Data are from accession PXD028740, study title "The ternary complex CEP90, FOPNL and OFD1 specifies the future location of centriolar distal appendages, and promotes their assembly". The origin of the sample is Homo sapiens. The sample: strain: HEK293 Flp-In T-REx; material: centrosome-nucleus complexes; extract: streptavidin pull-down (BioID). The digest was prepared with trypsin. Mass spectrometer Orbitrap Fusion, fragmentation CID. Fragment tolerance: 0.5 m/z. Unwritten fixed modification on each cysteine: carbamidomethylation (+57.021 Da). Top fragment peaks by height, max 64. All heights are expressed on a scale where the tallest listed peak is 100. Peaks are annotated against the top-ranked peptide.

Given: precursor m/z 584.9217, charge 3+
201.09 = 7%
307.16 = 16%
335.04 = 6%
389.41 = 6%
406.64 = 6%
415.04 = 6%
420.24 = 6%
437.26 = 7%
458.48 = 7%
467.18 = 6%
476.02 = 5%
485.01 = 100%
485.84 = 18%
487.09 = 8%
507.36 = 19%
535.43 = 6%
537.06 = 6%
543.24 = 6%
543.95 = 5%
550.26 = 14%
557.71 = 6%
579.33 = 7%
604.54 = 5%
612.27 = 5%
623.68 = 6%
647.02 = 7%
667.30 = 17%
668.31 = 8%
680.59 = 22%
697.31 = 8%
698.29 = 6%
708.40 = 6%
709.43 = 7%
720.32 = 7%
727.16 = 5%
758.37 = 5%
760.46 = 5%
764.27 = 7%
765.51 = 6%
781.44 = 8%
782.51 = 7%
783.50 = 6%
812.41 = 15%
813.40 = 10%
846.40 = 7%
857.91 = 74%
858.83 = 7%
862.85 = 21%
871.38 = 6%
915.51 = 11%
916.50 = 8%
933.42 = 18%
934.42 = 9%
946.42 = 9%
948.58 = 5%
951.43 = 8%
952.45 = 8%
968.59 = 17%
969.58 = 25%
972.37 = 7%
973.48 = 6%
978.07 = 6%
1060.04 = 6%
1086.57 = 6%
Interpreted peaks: 307.16 y(2), 420.24 y(3), 437.26 b(4), 485.01 y(11)+++, 507.36 y(4), 543.95 b(9)++, 550.26 b(5), 667.30 y(5), 668.31 y(5) 13C, 697.31 b(6), 764.27 y(6)-NH3, 781.44 y(6), 812.41 b(7), 972.37 b(8), 1086.57 b(9)
Proposed sequence: ADLHIFDCNCSICK
Estimated probability: 0.99
Modifications: only the fixed ones
Monoisotopic mass: 1751.7429 Da
Error: +0.2 ppm
Cleavages seen: 10 of 13
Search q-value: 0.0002
Peptide ends: one end was not made by the enzyme